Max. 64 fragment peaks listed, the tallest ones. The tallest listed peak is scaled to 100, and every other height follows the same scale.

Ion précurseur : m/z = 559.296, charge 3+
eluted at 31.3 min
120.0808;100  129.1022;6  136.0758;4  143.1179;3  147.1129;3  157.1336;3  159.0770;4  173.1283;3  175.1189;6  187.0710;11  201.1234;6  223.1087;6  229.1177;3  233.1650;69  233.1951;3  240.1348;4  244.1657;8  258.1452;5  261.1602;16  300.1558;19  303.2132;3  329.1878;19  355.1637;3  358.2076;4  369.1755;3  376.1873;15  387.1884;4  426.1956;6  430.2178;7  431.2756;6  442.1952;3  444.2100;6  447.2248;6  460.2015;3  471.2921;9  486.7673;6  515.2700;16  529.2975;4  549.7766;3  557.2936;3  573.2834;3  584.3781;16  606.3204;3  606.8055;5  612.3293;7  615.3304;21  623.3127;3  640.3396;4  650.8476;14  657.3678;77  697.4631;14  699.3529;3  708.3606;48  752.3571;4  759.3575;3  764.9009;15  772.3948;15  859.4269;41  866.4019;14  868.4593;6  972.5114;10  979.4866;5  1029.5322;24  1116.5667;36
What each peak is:
- 120.0808: Imm-F
- 159.0770: DA-CO internal
- 173.1283: LS-CO internal
- 175.1189: y1
- 187.0710: DA internal
- 201.1234: LS internal
- 229.1177: LD internal
- 233.1650: a2
- 240.1348: LSG-H2O internal
- 258.1452: LSG internal
- 261.1602: b2
- 300.1558: LDA internal
- 303.2132: y2
- 329.1878: y5^2
- 355.1637: PEQ internal
- 376.1873: b3
- 387.1884: DALS internal
- 430.2178: y7^2
- 431.2756: y3
- 447.2248: b4
- 515.2700: y9^2
- 549.7766: y10-H2O^2
- 606.3204: y11-H2O^2
- 615.3304: y11^2
- 640.3396: y5-NH3
- 650.8476: y12^2
- 657.3678: y5
- 699.3529: y13-H2O^2
- 708.3606: y13^2
- 764.9009: y14^2
- 772.3948: y6
- 859.4269: y7
- 972.5114: y8
- 1029.5322: y9
- 1116.5667: b11
Leading candidate: FLDALSGLSDPEQKR
P(correct): 99%
Other candidates: none
Modifications: none; Formula: C73H118N20O25; Theoretical neutral mass: 1674.8577 Da; Intensity explained: 80%; From protein: GMP synthase [glutamine-hydrolyzing] (guaA, F0RH22); Position in protein: 280-294; Species: Cellulophaga lytica; Precursor neutral mass: 1674.866 Da; Stretches of unproven order: L5-S6

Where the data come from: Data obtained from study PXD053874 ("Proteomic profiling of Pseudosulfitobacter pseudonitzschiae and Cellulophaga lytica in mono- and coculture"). Species listed for the study: Cellulophaga lytica and Pseudosulfitobacter pseudonitzschiae. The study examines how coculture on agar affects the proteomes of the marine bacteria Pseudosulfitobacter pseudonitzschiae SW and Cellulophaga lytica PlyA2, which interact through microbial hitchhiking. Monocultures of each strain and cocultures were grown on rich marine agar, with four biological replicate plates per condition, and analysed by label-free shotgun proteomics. Sample details: material: cells from agar colonies; medium: RMAR agar (1.2% agar). Peptides were produced with trypsin as the protease. Instrument: Orbitrap Exploris 480, HCD.